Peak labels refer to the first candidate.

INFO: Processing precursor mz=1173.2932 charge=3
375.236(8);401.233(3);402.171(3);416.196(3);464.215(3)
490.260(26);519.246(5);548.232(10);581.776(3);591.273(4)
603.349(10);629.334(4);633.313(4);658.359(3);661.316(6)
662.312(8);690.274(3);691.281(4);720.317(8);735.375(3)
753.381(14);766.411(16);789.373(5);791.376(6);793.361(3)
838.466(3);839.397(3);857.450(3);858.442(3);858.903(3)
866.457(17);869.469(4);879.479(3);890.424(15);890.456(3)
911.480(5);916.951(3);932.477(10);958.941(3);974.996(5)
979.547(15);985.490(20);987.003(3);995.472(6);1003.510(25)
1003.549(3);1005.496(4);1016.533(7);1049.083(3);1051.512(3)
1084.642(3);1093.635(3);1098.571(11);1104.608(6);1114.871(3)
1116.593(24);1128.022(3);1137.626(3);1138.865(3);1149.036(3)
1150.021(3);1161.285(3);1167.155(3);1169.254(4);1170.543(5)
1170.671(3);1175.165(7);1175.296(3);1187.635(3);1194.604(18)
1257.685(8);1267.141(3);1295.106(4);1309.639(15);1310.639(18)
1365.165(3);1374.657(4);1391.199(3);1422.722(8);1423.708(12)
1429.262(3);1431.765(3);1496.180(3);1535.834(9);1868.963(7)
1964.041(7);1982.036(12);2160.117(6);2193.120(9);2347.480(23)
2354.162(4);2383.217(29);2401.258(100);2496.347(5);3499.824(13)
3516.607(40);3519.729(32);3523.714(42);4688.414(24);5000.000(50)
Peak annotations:
1310.639  y12
1423.708  y13
911.480  y17²⁺
1429.262  y26²⁺
548.232  b5
661.316  b6
789.373  b7
890.424  b8
1003.510  b9
1116.593  b10
1868.963  b17
1982.036  b18
985.490  b9-H2O
1098.571  b10-H2O
1964.041  b18-H2O
Assignment: AVDDFIQTLIPLLEQGDIIIDGGNSLYKDSVR 0.90
Molecular formula: C157H253N39O52
Theoretical neutral mass: 3516.8352 Da
Error: +6.4 ppm
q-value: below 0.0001

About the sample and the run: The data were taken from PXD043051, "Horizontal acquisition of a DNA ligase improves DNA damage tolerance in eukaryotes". The material is from Adineta vaga. Recorded for this sample: material: whole animal soluble protein extract. Digest: trypsin. The instrument used was timsTOF Pro.